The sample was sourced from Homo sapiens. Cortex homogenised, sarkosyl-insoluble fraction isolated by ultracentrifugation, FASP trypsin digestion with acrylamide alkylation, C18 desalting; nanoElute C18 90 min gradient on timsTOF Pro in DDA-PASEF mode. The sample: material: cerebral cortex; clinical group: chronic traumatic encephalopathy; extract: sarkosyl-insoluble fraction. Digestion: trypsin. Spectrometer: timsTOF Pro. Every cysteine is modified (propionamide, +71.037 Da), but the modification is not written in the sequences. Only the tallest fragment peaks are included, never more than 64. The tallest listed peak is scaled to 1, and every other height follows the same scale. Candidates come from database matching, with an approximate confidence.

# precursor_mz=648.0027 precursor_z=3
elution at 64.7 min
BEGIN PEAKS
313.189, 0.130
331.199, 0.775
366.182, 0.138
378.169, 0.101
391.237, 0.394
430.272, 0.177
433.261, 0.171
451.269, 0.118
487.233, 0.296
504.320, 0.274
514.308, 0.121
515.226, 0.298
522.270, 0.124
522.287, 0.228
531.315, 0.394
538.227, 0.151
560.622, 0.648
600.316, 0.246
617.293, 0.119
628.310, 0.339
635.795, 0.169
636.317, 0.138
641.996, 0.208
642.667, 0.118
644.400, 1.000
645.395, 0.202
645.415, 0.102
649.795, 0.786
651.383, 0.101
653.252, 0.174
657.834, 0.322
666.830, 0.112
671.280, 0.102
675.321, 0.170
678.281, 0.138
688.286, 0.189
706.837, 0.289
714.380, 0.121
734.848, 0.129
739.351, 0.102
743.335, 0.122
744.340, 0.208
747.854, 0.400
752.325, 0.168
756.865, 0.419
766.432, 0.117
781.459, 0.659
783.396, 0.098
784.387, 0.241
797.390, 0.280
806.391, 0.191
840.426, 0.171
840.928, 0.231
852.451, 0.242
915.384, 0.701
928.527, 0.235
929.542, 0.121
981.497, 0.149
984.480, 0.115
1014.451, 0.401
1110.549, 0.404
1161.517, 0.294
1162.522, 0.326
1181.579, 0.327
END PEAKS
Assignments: [(644.400, "y6"), (649.795, "b11++"), (331.199, "y3"), (915.384, "b8"), (781.459, "y7"), (560.622, "y15+++"), (756.865, "b13++"), (1014.451, "b9"), (747.854, "b13-H2O++"), (531.315, "y5"), (391.237, "y7++"), (628.310, "b5"), (1162.522, "b10 isotope"), (657.834, "y12++"), (515.226, "b4"), (487.233, "a4"), (1161.517, "b10"), (797.390, "b14-H2O++"), (600.316, "y11++"), (928.527, "y8"), (840.928, "y15++ isotope"), (641.996, "prec-H2O+++"), (806.391, "b14++"), (430.272, "y4"), (840.426, "y15++"), (313.189, "y3-H2O"), (743.335, "b6"), (514.308, "y9++"), (714.380, "y13++"), (451.269, "internal HLTV"), (378.169, "b3")]
Best hit: YVDHLDGDVFHLTVPSK
Confidence: near certain
PTMs: none
Monoisotopic mass: 1940.9632 Da
Bond coverage: 12 of 16
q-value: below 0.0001
Protein: Versican core protein (VCAN, P13611)
Location: 244-260
Measured neutral mass: 1940.986 Da
Order not shown by the fragments: Y1-V2, G7-D8, P15-K17